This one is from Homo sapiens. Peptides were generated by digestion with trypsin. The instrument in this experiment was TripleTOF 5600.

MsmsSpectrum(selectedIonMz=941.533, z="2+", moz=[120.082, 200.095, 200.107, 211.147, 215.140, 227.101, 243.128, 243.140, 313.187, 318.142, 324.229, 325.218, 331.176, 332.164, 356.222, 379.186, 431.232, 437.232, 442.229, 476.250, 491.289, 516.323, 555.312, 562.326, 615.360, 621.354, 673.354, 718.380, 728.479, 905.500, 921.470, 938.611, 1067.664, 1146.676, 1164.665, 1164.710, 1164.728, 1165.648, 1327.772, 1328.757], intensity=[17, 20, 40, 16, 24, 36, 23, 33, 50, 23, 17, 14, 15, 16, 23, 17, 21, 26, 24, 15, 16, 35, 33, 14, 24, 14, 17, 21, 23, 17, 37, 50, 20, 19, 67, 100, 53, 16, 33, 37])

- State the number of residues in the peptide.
  Number of residues: 17.

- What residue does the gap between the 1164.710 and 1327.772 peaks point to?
  They sit 163.062 apart, and that matches tyrosine (Y) (residue mass 163.063).

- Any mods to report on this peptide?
  No, none to report.

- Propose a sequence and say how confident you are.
    AQLELYPEPLLVANAIK - 99%

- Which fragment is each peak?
  200.107 = b2, 313.187 = b3, 324.229 = int. PLL, 356.222 = int. LEL, 442.229 = b4, 516.323 = y5, 555.312 = b5, 718.380 = b6, 728.479 = y7, 938.611 = y9, 1067.664 = y10, 1146.676 = y11-H2O, 1164.710 = y11, 1327.772 = y12

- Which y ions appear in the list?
  y5, y7, y9, y10, y11 and y12.

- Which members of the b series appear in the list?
  b2, b3, b4, b5 and b6.